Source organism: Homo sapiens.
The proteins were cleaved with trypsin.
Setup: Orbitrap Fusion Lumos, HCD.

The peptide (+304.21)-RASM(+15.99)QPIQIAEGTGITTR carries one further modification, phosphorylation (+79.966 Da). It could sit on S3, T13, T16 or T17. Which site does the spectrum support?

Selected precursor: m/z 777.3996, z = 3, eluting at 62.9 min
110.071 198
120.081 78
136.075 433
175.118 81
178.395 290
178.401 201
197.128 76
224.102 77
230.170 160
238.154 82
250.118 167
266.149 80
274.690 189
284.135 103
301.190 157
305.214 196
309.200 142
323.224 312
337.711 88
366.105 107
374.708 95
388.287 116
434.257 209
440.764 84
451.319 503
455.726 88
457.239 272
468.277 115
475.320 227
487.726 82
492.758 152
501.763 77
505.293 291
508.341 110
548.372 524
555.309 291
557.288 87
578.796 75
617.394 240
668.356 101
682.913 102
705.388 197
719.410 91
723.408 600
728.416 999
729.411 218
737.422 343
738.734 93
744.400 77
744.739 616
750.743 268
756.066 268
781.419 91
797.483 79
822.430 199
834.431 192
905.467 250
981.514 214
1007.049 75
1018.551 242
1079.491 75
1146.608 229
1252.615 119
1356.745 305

The position is S3, as in (+304.21)-RAS(+79.97)M(+15.99)QPIQIAEGTGITTR. The ion evidence from y9 at 905.467, y10 at 1018.551 and y13 at 1356.745 matches a modified S3 and not a modification on T13. Checked against y9 at 905.467, y10 at 1018.551 and y13 at 1356.745: S3 fits, no fit for T16. Take y9 at 905.467, y10 at 1018.551 and y13 at 1356.745: this evidence fits S3 and not T17.

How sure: very high, 99%
Fragment assignments:
175.118: y1
301.190: b3-H3PO4²⁺
305.214: tag ion
374.708: b4-H3PO4²⁺
487.726: b5²⁺
705.388: y7
744.739: precursor-H3PO4³⁺
756.066: precursor-CH4SO³⁺
834.431: y8
905.467: y9
1018.551: y10
1146.608: y11
1356.745: y13